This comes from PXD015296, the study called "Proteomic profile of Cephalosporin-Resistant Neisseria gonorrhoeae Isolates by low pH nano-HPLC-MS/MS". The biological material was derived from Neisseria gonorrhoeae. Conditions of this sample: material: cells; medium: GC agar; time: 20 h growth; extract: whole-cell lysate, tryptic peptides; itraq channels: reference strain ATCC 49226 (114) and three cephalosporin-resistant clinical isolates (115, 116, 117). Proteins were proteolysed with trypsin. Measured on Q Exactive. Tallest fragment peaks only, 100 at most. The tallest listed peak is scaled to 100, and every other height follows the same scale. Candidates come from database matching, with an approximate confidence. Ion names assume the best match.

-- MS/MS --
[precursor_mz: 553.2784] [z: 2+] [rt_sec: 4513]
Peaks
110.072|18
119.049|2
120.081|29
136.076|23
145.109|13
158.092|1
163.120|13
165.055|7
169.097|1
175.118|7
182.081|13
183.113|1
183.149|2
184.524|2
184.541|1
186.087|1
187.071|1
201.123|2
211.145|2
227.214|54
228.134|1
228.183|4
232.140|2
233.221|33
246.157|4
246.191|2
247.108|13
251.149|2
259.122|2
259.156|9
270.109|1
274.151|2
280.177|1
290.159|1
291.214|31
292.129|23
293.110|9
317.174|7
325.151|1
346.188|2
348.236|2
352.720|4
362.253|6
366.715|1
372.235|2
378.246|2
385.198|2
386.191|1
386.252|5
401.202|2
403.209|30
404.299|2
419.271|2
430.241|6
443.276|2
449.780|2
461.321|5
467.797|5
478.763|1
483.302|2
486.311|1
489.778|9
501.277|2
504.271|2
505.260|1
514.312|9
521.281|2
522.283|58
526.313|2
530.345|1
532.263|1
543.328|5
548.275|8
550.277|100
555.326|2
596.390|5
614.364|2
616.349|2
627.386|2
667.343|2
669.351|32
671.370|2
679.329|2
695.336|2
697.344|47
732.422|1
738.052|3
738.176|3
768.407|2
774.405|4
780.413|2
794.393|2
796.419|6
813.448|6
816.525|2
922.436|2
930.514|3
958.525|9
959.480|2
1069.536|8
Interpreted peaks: 182.081 (y1), 259.156 (b1), 346.188 (b2), 403.209 (b3), 550.277 (b4), 697.344 (b5), 796.419 (b6), 293.110 (y2-NH3), 385.198 (b3-H2O), 532.263 (b4-H2O), 679.329 (b5-H2O), 522.283 (a4), 669.351 (a5), 120.081 (F immonium), 136.076 (Y immonium), 145.109 (intact tag)
Match: (itraq4)-NSGFFVQY [very high]
Calculated monoisotopic mass: 1104.5362 Da
Precursor error: +5.5 ppm
Intensity explained: 48%
Cleavages seen: 7 of 7
Neutral mass: 1104.542 Da
Specificity: one end was not made by the enzyme